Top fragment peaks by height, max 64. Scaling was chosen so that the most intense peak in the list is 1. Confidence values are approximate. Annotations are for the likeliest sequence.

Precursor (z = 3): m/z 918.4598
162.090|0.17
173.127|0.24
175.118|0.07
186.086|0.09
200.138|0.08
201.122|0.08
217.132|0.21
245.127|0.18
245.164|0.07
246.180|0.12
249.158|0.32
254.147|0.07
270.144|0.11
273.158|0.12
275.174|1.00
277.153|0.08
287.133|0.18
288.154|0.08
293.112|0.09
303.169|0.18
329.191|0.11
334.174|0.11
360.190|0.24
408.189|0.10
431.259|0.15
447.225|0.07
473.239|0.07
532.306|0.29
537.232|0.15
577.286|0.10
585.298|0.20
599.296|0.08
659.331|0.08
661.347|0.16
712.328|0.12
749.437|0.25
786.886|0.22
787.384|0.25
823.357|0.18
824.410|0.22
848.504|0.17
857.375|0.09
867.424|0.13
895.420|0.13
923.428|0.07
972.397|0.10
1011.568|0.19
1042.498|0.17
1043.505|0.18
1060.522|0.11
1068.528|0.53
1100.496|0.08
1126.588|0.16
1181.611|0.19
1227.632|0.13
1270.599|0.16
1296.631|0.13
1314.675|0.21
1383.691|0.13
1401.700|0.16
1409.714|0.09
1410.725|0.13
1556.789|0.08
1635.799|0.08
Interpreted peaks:
* 246.180 = y2
* 431.259 = y4
* 532.306 = y5
* 661.347 = y6
* 824.410 = y7
* 1068.528 = y9
* 1181.611 = y10
* 1296.631 = y11
* 1409.714 = y12
* 1556.789 = y13
* 303.169 = b2
* 360.190 = b3
* 1060.522 = b9
* 599.296 = b10^2+
* 786.886 = b13^2+
* 1043.505 = b9-NH3
* 162.090 = a1
* 275.174 = a2
* 186.086 = int. GQ
* 217.132 = int. PF-CO
* 245.127 = int. PF
* 287.133 = int. TGQ
* 293.112 = int. YE
* 408.189 = int. PFY
* 473.239 = int. DLPF
* 537.232 = int. PFYE
* 787.384 = b13^2+ isotope
* 1410.725 = y12 isotope
Best match: (+26.02)-YIGLKDENTHFLDLPFYETGQVK
How sure: 80%
Observed mass: 2752.358 Da

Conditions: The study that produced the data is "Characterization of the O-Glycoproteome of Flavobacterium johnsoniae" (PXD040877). Taxon: Flavobacterium johnsoniae UW101. The digestion used trypsin. Spectra from Orbitrap Fusion Lumos.